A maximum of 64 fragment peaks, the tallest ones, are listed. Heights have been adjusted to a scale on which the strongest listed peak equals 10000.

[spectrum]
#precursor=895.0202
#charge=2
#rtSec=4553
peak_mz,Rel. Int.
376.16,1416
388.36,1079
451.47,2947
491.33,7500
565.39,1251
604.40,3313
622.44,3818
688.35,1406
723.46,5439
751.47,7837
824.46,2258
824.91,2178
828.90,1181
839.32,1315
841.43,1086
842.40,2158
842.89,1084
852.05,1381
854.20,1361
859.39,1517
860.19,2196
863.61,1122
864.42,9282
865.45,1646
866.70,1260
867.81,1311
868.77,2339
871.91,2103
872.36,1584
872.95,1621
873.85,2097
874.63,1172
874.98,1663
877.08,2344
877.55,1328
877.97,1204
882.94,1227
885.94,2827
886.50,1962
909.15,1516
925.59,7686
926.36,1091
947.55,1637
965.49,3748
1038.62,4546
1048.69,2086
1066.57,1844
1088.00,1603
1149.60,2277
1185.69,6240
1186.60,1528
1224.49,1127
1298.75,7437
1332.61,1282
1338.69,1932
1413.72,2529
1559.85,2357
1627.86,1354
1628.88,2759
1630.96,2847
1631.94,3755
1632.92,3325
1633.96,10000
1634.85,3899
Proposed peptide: [+304.2071]-ADIFITTTGNK[+304.2071] (prob. 90%); or [+304.2071]-ADLFITTTGNK[+304.2071] (prob. 10%)
I/L variants: identical fragment masses.
PTMs: a TMTpro tag on the N-terminus and a TMTpro tag on K11; Formula: C68[13C]14H135N15[15N]4O24; Precursor mass error: -1.1 ppm; Share of listed intensity explained: 54%; Cleavages seen: 10 of 10
Fragment assignments for the leading candidate:
y1+ 451.47
y2+ 565.39
y3+ 622.44
y4+ 723.46
y5+ 824.46
y6+ 925.59
y7+ 1038.62
y8+ 1185.69
y9+ 1298.75
y10+ 1413.72
b1+ 376.16
b2+ 491.33
b3+ 604.40
b4+ 751.47
b5+ 864.42
b6+ 965.49
b7+ 1066.57
b10+ 1338.69
b6-H2O+ 947.55
b7-H2O+ 1048.69
b8-H2O+ 1149.60
parent-H2O++ 885.94
b5+ M+1 865.45
y8+ M+1 1186.60

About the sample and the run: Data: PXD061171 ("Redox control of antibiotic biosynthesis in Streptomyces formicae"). Sampled organism(s): Streptomyces formicae. Sample details: material: whole-cell biomass; medium: SFM agar; time: 5 days growth. Protease used: trypsin. MS2 spectra: CID, acquired on Orbitrap Eclipse. Fragments were measured at unit resolution, so match them within 0.5 m/z.